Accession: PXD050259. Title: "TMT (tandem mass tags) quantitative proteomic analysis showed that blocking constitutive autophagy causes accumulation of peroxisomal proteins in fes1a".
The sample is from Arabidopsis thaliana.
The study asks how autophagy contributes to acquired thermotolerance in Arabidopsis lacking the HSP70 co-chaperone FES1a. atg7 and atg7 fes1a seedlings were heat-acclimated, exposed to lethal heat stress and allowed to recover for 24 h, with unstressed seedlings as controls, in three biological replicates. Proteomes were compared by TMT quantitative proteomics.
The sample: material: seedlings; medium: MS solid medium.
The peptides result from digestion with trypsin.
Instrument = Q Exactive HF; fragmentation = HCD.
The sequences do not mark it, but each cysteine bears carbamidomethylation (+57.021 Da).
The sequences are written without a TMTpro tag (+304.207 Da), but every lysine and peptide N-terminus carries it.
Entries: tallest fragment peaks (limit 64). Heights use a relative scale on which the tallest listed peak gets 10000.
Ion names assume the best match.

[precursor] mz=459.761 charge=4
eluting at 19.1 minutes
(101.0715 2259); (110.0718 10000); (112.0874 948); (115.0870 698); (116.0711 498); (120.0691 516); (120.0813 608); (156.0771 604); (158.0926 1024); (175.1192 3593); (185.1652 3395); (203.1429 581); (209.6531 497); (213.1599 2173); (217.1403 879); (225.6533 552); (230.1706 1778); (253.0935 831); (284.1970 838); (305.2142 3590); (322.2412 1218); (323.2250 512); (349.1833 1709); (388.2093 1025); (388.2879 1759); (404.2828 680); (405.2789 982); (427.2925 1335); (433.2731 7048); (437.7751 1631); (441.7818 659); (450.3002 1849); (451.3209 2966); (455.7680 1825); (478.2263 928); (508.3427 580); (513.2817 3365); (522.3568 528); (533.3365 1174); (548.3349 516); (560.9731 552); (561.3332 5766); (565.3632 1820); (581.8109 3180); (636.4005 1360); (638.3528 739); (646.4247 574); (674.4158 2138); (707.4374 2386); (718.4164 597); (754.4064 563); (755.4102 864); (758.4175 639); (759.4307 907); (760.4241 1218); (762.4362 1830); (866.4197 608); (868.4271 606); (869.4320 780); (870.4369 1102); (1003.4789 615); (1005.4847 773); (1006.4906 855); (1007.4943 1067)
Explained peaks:
m/z 175.1192: y1
m/z 349.1833: y3
m/z 478.2263: y4
m/z 455.7680: y5(2+)
m/z 513.2817: y6(2+)
m/z 581.8109: y7(2+)
m/z 388.2093: y7(3+)
m/z 638.3528: y8(2+)
m/z 433.2731: b1
m/z 561.3332: b2
m/z 674.4158: b3
m/z 158.0926: y1-NH3
m/z 405.2789: a1
m/z 533.3365: a2
m/z 646.4247: a3
m/z 253.0935: internal HD
m/z 548.3349: internal DK
m/z 101.0715: imm. Q
m/z 110.0718: imm. H
m/z 112.0874: imm. R-NH3
m/z 305.2142: whole tag
Peptide call: QQLHDKESSR - firm
Mods: only the fixed ones
Elemental formula: C65[13C]14H132N20[15N]4O25
Matched intensity: 53%